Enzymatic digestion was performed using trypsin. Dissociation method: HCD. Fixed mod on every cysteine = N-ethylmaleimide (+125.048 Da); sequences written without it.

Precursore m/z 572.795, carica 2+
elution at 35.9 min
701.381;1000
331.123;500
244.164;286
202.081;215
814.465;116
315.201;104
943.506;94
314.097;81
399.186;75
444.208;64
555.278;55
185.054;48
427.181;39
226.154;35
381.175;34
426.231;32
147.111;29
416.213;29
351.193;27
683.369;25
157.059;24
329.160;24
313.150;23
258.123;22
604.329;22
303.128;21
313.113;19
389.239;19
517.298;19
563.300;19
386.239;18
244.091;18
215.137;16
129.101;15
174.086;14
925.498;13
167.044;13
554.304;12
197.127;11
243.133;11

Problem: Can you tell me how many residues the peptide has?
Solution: Its length is 11 residues.

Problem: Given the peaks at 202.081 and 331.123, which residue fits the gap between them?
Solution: That is a gap of 129.042, so it matches glutamate (E) (residue mass 129.043).

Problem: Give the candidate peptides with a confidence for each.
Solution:
* SNEIPSGALEK - 99%

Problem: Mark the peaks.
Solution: 129.101 y1-H2O; 147.111 y1; 174.086 a2; 185.054 b2-NH3; 202.081 b2; 215.137 EI-CO internal; 243.133 EI internal; 244.091 NE internal; 303.128 a3; 313.113 b3-H2O; 313.150 PSGA internal; 314.097 b3-NH3; 331.123 b3; 351.193 y7 2+; 389.239 y3; 416.213 a4; 426.231 PSGAL internal; 427.181 b4-NH3; 444.208 b4; 517.298 y5; 555.278 PSGALE internal; 604.329 y6; 683.369 y7-H2O; 701.381 y7; 814.465 y8; 925.498 y9-H2O; 943.506 y9

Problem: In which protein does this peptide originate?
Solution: RHTO0S03e00496g1_1 (RHTO0S_03e00496g, A0A061AL49, Rhodotorula toruloides), residues 206 to 216 (shared; other genes: 1).

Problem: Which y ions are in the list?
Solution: y1, y3, y5, y6, y7, y8 and y9.

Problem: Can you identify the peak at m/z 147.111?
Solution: mz=147.111; ion=y1; description=the last residue (K), charge 1+